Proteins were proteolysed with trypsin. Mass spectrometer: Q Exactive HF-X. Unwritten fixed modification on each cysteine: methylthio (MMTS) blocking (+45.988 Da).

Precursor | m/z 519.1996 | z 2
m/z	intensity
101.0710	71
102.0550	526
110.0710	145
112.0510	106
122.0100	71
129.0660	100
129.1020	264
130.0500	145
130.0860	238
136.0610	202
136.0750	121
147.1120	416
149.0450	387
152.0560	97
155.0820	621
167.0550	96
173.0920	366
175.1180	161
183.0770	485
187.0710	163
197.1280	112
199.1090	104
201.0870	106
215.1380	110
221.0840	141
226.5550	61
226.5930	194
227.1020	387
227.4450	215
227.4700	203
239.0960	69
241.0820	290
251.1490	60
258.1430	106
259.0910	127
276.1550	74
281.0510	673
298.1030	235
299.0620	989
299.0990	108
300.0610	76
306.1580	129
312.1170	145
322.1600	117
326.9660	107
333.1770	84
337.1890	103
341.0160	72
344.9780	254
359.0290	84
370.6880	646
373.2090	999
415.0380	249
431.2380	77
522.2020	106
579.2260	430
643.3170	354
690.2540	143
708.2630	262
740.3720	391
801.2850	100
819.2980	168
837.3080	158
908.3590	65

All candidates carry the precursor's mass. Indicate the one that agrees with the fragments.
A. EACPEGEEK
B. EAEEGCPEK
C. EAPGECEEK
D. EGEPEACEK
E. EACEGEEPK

(B)
The b and y ion matches total 5 for A, 9 for B, 5 for C, 4 for D and 5 for E.

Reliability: 0.99
Peak assignments:
y3	373.2090
a1	102.0550
b2-H2O	183.0770
y5	579.2260
y1	147.1120
a2	173.0920
y1-H2O	129.1020
y6	708.2630
y1-NH3	130.0860
y7-H2O	819.2980
y7	837.3080
b3-H2O	312.1170
y6-H2O	690.2540
b2	201.0870
y4	522.2020
y2-H2O	258.1430
y2	276.1550
y8	908.3590